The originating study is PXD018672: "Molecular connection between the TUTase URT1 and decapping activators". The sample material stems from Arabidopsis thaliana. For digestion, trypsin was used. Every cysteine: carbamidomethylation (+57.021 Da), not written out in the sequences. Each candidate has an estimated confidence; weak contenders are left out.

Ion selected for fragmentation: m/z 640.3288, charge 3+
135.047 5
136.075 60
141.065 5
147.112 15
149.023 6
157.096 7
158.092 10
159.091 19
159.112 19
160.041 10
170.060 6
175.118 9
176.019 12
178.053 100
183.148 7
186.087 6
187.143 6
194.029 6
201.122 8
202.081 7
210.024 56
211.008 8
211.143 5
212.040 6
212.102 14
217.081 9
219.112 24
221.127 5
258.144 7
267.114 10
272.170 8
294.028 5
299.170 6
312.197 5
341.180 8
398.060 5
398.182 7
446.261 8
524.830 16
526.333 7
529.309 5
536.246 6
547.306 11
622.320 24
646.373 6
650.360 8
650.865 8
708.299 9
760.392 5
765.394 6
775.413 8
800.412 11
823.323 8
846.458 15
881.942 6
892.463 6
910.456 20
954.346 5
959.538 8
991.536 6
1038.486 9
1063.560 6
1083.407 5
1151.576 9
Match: VGYANDPDKLAEVTGLEK
P(correct): 99%
Calculated monoisotopic mass: 1917.9684 Da
Precursor mass error: -2.0 ppm
Bonds covered: 11 of 17
Neutral mass: 1917.965 Da
Stretches of unproven order: A4-D6, P7-K9, G15-E17
Peaks accounted for: y1 at 147.112, y4 at 446.261, y5 at 547.306, y6 at 646.373, y7 at 775.413, y8 at 846.458, y9 at 959.538, y12++ at 650.360, y15++ at 800.412, y16++ at 881.942, y17++ at 910.456, b2 at 157.096, y2-H2O at 258.144, int(PDK) at 341.180, immonium Y at 136.075, y12++ isotope at 650.865